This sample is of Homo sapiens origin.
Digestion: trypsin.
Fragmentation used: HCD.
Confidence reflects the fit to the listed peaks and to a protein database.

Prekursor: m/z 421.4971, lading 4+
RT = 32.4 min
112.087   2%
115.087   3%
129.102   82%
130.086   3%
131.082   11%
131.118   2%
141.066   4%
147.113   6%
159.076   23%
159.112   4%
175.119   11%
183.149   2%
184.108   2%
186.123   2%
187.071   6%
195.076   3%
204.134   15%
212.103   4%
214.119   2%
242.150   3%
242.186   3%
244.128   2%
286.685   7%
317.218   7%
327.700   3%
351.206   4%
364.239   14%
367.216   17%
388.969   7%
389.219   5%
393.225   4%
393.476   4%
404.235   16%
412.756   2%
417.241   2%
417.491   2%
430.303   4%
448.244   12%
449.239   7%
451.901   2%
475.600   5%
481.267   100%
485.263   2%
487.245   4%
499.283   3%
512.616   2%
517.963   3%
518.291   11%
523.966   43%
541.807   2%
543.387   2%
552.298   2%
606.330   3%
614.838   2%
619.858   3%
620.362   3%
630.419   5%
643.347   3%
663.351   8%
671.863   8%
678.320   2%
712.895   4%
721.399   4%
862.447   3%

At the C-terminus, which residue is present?
Arginine [R].

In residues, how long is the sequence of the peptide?
A total of 13 residues.

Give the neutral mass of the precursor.
The neutral mass is 1681.959 Da, from (m/z − 1.00728) × 4.

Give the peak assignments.
175.119 [y(1) +R]; 286.685 [y(4)^2+ +LQR]; 351.206 [y(5)^2+ +E]; 367.216 [y(8)^3+ +LRE]; 614.838 [y(9)^2+ +E]; 671.863 [y(10)^2+ +N]; 448.244 [y(10)^3+]; 721.399 [y(11)^2+ +V]; 481.267 [y(11)^3+]; 523.966 [y(12)^3+ +K]; 393.225 [y(12)^4+]; 242.186 [b(2) +LK]; 485.263 [y(7)-17^2+]; 541.807 [y(8)-17^2+]; 606.330 [y(9)-17^2+]; 663.351 [y(10)-17^2+]; 417.241 [precursor-17^4+]; 186.123 [VN-28 internal]; 214.119 [VN internal]; 242.150 [LQ internal]; 112.087 [immonium R-17]; 393.476 [y(12)^4+ 13C]; 417.491 [precursor-17^4+ 13C]

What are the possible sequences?
LKVNELREELQRR
P(correct): 0.99